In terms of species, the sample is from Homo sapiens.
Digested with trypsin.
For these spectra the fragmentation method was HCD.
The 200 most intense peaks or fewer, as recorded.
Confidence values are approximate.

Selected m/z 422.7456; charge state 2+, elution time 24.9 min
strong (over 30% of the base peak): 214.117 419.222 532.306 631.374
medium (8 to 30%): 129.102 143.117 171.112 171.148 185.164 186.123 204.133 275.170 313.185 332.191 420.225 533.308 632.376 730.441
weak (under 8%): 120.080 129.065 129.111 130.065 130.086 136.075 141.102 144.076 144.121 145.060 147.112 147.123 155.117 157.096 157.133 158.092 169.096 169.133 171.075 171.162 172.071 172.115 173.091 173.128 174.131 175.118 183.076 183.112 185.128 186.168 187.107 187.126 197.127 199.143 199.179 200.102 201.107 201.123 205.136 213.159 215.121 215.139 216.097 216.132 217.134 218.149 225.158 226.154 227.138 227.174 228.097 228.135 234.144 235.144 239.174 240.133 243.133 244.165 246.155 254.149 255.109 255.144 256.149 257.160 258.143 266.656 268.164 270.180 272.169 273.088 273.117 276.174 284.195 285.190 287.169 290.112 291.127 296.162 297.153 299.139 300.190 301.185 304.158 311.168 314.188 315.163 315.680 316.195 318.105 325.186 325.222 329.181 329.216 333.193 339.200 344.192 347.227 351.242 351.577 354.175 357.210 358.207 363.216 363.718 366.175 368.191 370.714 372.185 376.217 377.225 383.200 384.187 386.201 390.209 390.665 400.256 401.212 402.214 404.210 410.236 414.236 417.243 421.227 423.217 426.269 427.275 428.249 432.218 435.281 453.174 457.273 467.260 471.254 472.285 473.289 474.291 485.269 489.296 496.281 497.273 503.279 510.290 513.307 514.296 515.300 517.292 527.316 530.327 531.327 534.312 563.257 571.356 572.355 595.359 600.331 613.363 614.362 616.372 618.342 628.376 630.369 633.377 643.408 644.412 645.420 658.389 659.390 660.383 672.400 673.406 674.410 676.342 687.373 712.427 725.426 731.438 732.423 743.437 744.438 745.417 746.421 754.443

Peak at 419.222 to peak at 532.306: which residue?
With a residue mass of 113.084, leucine or isoleucine (L/I) matches the gap of 113.084.

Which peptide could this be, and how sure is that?
#1 (carb)-AVVISGAGK 0.99

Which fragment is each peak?
129.065: int GA, 129.102: y1-H2O, 130.086: y1-NH3, 145.060: int SG, 147.112: y1, 171.148: int VV-CO, 173.128: int IS-CO, 174.131: int IS-CO 13C, 183.112: int IS-H2O, 185.164: int VI-CO, 186.123: a2, 186.168: int VI-CO 13C, 187.107: y2-NH3, 187.126: a2 13C, 199.143: int VV, 201.123: int IS, 204.133: y2, 205.136: y2 13C, 213.159: int VI, 214.117: b2, 215.121: b2 13C, 216.097: int SGA, 257.160: y3-H2O, 258.143: y3-NH3, 266.656: y6++, 273.117: int SGAG, 275.170: y3, 276.174: y3 13C, 285.190: a3, 300.190: int VIS, 313.185: b3, 314.188: b3 13C, 315.163: y4-NH3, 329.181: int ISGA, 332.191: y4, 333.193: y4 13C, 357.210: y8-NH3++, 401.212: y5-H2O, 402.214: y5-H2O 13C, 414.236: p-NH3++, 419.222: y5, 420.225: y5 13C, 421.227: y5 13C2, 426.269: b4, 427.275: b4 13C, 514.296: y6-H2O, 515.300: y6-H2O 13C, 532.306: y6, 533.308: y6 13C, 534.312: y6 13C2, 613.363: y7-H2O, 614.362: y7-H2O 13C, 631.374: y7, 632.376: y7 13C, 633.377: y7 13C2, 712.427: y8-H2O, 730.441: y8, 731.438: y8 13C

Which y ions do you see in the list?
y1, y2, y3, y4, y5, y6, y7 and y8.

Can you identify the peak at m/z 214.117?
The peak at m/z 214.117 is the ion b2, which here means the first 2 residues (AV), charge 1+.

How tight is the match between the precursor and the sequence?
Theory gives m/z 422.7480; the error is then -5.6 ppm.